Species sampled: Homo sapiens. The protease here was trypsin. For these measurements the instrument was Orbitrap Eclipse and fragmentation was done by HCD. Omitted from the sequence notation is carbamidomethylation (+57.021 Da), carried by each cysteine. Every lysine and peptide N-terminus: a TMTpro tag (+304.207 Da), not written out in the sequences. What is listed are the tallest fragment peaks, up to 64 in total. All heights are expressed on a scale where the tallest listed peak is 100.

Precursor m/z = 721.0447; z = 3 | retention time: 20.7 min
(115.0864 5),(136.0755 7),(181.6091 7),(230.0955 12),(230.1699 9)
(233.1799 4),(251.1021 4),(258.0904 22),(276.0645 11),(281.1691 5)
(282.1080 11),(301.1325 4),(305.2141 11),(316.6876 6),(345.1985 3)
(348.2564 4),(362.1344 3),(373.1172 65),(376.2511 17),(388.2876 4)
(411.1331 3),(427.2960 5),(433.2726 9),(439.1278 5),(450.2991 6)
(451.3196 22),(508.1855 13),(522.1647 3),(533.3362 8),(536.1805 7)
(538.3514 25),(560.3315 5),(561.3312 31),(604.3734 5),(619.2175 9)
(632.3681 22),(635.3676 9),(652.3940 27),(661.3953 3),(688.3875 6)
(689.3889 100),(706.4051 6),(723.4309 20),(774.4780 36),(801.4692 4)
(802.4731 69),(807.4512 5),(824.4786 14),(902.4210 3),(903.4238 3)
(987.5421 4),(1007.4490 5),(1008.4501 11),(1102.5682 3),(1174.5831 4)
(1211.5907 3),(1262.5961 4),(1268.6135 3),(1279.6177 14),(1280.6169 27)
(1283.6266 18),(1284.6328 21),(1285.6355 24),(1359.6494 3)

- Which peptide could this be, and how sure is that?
  AGQAGLPCDYTANSK, very high, 99%

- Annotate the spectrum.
  451.32: y1 +K
538.35: y2 +S
652.39: y3 +N
723.43: y4 +A
824.48: y5 +T
987.54: y6 +Y
1102.57: y7 +D
1262.60: y8 +C
1359.65: y9 +P
376.25: b1 +A
433.27: b2 +G
561.33: b3 +Q
632.37: b4 +A
689.39: b5 +G
802.47: b6 +L
1174.58: b9 +PCD
635.37: y3-NH3
706.41: y4-NH3
807.45: y5-NH3
348.26: a1
533.34: a3
604.37: a4
661.40: a5
774.48: a6
230.10: PC-CO internal
258.09: PC internal
276.06: CD internal
373.12: PCD internal
439.13: CDY internal
536.18: PCDY internal
136.08: Imm-Y
305.21: tag ion

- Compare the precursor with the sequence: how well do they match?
  The m/z calculates to 721.0450, so the error is -0.4 ppm.

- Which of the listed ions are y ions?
  y1, y2, y3, y4, y5, y6, y7, y8 and y9.

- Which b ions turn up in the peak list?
  b1, b2, b3, b4, b5, b6 and b9.

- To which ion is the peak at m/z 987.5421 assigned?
  Identity of m/z 987.5421: y6 - the last 6 residues (YTANSK), charge 1+.